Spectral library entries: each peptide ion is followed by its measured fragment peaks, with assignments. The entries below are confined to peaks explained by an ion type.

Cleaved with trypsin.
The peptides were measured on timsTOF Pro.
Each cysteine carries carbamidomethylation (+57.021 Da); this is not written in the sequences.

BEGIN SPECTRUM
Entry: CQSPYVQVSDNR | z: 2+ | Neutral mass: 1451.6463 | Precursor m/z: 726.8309
|m/e|intensity|ion|
|---:|---:|---:|
|358.118|22|b3-H2O|
|404.187|16|y3|
|491.220|14|y4|
|539.270|43|y9^2|
|572.278|11|y5-H2O|
|590.292|76|y5|
|700.335|15|y6-H2O|
|718.286|13|b6-NH3|
|718.348|100|y6|
|735.307|26|b6|
|817.420|60|y7|
|980.473|27|y8|
|1077.537|66|y9|
|1146.540|12|y10-H2O|
|1147.476|19|b10-NH3|
|1164.558|34|y10|
|1165.570|47|y10 iso1|
END SPECTRUM
Reliability: 99%

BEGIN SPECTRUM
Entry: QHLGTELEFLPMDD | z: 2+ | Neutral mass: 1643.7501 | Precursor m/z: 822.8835
|m/e|intensity|ion|
|---:|---:|---:|
|229.100|3|int. PM|
|344.127|14|int. PMD|
|362.183|4|b3-NH3|
|379.203|6|b3|
|380.109|5|y3|
|454.726|3|b8^2|
|459.154|3|y4-H2O|
|477.162|100|y4|
|528.265|4|b9^2|
|537.279|2|b5|
|584.805|2|b10^2|
|590.245|17|y5|
|648.300|8|b6-H2O|
|666.318|7|b6|
|762.374|10|b7-NH3|
|779.402|12|b7|
|880.454|7|a8|
|890.422|14|b8-H2O|
|908.447|24|b8|
|1027.522|7|a9|
|1037.491|26|b9-H2O|
|1055.513|32|b9|
|1150.576|18|b10-H2O|
|1168.598|46|b10|
|1265.659|4|b11|
END SPECTRUM
Reliability: 99%

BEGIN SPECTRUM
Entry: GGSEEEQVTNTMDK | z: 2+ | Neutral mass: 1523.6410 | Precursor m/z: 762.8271
|m/e|intensity|ion|
|---:|---:|---:|
|313.111|9|b4-H2O|
|328.116|5|int. SEE-H2O|
|331.123|7|b4|
|346.124|8|int. SEE|
|387.150|7|int. EEQ|
|432.169|11|a5|
|442.155|12|b5-H2O|
|460.165|11|b5|
|494.226|9|y4|
|571.198|11|b6-H2O|
|589.207|13|b6|
|608.269|23|y5|
|699.256|7|b7-H2O|
|705.802|7|y12^2|
|709.316|100|y6|
|717.267|21|b7|
|753.821|7|prec-H2O^2|
|790.372|6|y7-H2O|
|799.309|10|b8-NH3|
|808.384|86|y7|
|816.338|30|b8|
|917.385|9|b9|
|918.436|11|y8-H2O|
|919.414|13|y8-NH3|
|936.441|56|y8|
|1065.484|56|y9|
|1194.524|47|y10|
END SPECTRUM
Reliability: 99%